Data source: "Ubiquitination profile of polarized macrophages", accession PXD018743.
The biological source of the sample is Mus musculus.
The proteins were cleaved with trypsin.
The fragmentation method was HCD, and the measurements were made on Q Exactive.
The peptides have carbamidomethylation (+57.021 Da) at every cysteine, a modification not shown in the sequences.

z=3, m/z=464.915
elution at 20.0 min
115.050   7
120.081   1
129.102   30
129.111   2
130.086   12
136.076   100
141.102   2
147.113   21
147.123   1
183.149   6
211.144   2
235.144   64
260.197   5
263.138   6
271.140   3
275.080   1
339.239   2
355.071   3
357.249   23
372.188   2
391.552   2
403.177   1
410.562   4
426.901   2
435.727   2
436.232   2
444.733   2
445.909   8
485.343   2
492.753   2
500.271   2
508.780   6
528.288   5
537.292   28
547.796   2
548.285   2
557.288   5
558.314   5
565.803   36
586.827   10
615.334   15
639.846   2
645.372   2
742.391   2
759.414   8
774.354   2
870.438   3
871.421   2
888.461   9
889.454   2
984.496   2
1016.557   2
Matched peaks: y1 +K = 147.113; y2 +L = 260.197; y3 +P = 357.249; y4 +K = 485.343; y5 +C = 645.372; y6 +N = 759.414; y7 +E = 888.461; y7(2+) = 444.733; y8(2+) +K(gg) = 565.803; y9(2+) +V = 615.334; y9(3+) = 410.562; b2 +YV = 263.138; y1-18 = 129.102; y1-17 = 130.086; y3-18 = 339.239; y6-17 = 742.391; y7-18 = 870.438; y7-18(2+) = 435.727; y8-17(2+) = 557.288; a2 = 235.144; internal-PL-28 = 183.149; internal-PL = 211.144; internal-NC = 275.080; internal-K(gg)E = 372.188; internal-NCK = 403.177; imm Y = 136.076
Best hit: YVK(gg)ENCKPLK
Estimated probability: 0.99
Next best: n/a
PTMs: a diglycine remnant of ubiquitin on K3
Elemental formula: C61H101N17O18S
Monoisotopic mass: 1391.7231 Da
Share of listed intensity explained: 78%
Protein match: Dual specificity protein kinase CLK3 (Clk3, O35492)
Location: 423-432
Measured neutral mass: 1391.723 Da
Order not fixed by the main ion series: none